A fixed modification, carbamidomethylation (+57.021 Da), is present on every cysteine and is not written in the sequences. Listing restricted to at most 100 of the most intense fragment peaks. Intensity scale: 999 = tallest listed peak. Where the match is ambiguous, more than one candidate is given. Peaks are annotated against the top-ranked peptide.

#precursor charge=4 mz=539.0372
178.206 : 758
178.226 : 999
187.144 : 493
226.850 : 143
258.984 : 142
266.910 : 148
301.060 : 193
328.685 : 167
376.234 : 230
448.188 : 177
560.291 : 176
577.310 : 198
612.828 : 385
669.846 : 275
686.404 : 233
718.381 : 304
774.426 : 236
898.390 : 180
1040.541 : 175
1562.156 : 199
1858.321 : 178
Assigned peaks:
- a2, 187.144
- y10++, 612.828
- b5, 718.381
- y11++, 669.846
- y6, 774.426
- y9++, 577.310
- y4, 560.291
- y8, 1040.541
- y5-NH3++, 328.685
Best match: TLK(gg)NFPNAIEHTLQWAR
ID confidence: 90%
Molecular formula: C97H149N29O27; Share of listed intensity explained: 40%; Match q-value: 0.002; From protein: Ubiquitin-like modifier-activating enzyme 1 (UBA1, P22314); Residues: 633-649; Taxon: Homo sapiens

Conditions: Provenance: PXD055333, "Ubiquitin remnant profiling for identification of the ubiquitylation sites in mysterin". The sample was obtained from Homo sapiens. Sample conditions: strain: HEK293T; material: cells; genotype: mysterin ATPase mutant (K2426A/K2775A) overexpression; extract: K-ε-GG ubiquitin remnant peptide enrichment. Proteolysis: trypsin. Mass spectrometer: Orbitrap Fusion Lumos. Fragmentation method: HCD.